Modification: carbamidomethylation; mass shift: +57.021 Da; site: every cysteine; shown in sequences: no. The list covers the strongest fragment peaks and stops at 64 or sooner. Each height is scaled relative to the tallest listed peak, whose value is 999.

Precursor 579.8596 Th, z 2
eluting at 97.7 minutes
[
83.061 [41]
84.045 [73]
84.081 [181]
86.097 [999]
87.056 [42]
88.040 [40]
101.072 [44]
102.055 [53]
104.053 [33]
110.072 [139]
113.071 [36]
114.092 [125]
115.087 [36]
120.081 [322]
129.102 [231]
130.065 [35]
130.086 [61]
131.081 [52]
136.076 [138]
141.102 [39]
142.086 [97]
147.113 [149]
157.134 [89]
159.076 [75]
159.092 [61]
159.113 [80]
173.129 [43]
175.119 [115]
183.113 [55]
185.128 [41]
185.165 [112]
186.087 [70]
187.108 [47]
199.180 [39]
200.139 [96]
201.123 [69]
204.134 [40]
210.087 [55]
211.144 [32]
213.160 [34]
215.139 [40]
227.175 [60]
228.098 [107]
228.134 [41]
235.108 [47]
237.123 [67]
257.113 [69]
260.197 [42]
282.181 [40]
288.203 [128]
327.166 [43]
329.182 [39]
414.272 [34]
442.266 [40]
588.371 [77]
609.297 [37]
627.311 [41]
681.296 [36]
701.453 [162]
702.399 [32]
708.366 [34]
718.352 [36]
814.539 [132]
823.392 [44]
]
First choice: ASSVILNTLLK [99%]
Modified residues: none
Formula: C52H95N13O16
Mass error: +2.3 ppm
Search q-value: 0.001
Protein: HEAT repeat-containing protein 7A (mroh1, A0A8C4DB04)
Position in protein: 1081-1091
Taxon: Dicentrarchus labrax
Stretches of unproven order: A1-S2, S3-V4, N7-L9
Peak identities:
84.081 imm K-NH3
86.097 imm L/I
87.056 imm N
129.102 y1-H2O
130.086 y1-NH3
131.081 a2
147.113 y1
159.076 b2
228.098 b3-H2O
260.197 y2
327.166 b4-H2O
329.182 int. LNT
442.266 int. ILNT
588.371 y5
701.453 y6
814.539 y7

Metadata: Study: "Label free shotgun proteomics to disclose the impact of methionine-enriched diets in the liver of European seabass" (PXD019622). The sample comes from Dicentrarchus labrax. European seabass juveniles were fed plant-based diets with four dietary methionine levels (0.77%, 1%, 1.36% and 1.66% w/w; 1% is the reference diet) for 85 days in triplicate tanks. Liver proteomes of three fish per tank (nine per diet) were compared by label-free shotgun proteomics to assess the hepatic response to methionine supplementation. Sample details: material: liver; time: 85 days of feeding. Digestion protease: trypsin. Instrument: Q Exactive.